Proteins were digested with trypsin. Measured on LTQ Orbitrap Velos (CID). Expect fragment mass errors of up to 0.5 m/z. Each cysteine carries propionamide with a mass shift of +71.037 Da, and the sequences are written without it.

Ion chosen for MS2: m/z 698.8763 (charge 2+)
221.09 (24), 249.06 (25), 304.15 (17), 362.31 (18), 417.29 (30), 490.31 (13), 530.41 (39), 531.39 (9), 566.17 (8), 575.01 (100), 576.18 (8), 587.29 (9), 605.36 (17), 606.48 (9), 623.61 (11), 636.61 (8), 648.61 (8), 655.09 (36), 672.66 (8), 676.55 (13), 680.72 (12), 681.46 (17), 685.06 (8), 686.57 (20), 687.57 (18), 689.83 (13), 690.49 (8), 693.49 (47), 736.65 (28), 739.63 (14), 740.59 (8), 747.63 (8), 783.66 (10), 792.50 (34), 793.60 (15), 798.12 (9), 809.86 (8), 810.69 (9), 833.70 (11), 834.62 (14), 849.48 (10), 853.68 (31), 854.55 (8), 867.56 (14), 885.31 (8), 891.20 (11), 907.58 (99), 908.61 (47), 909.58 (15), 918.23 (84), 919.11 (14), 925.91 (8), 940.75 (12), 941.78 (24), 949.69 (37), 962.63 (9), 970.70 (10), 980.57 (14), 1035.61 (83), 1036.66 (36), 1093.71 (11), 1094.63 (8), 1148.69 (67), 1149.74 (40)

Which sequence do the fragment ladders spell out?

Given a precursor m/z of 698.8763 and a charge of 2+, the neutral mass equals 1395.738 Da.

y series, C-terminal end first, starting from the mass of water plus a proton (19.018):
y2 304.15: +285.13 = a gap that could be E + R, or V + W
y3 417.29: +113.14 = L/I
y4 530.41: +113.12 = L/I
y5 693.49: +163.08 = Y
y6 792.50: +99.01 = V
y7 907.58: +115.08 = D
y8 1035.61: +128.03 = K/Q
y9 1148.69: +113.08 = L/I
The whole peptide (MH+) lies 248.06 above the last y ion, matching a gap that could be F + T, or M(+15.99) + T

The b ladder begins at 1.007 (a proton) and is read from the N-terminus:
b2 249.06: +248.05 = a gap that could be F + T, or M(+15.99) + T
b3 362.31: +113.25 = L/I
b4 490.31: +128.00 = K/Q
b5 605.36: +115.05 = D
b7 867.56: +262.20 = a gap that could be D + F, or D + M(+15.99), or M + M, or V + Y
b8 980.57: +113.01 = L/I
b9 1093.71: +113.14 = L/I
Step from the last b ion to MH+ less water: 285.02 = a gap that could be E + R, or V + W

So far the sequence reads [gap 248.05]L(K/Q)DVYLL[gap 285.13], with masses in place of the unread parts. L = Leu or Ile.

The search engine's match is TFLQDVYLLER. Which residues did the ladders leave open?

TF weighs 248.116, for the gap of 248.05.
ER weighs 285.144, for the gap of 285.13.
Peptide mass: 1395.740 Da (calculated).

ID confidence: very high, 99%
Peaks accounted for:
y(2)	304.15
y(3)	417.29
y(4)	530.41
y(5)	693.49
y(6)	792.50
y(7)	907.58
y(8)	1035.61
y(9)	1148.69
y(9)^2+	575.01
y(10)^2+	648.61
b(2)	249.06
b(3)	362.31
b(4)	490.31
b(5)	605.36
b(7)	867.56
b(8)	980.57
b(9)	1093.71
b(5)-H2O	587.29
b(7)-H2O	849.48
b(8)-H2O	962.63
a(2)	221.09
precursor-H2O^2+	689.83
y(4) iso1	531.39
b(5) iso1	606.48
y(6) iso1	793.60
y(7) iso1	908.61
y(8) iso1	1036.66
b(9) iso1	1094.63
y(9) iso1	1149.74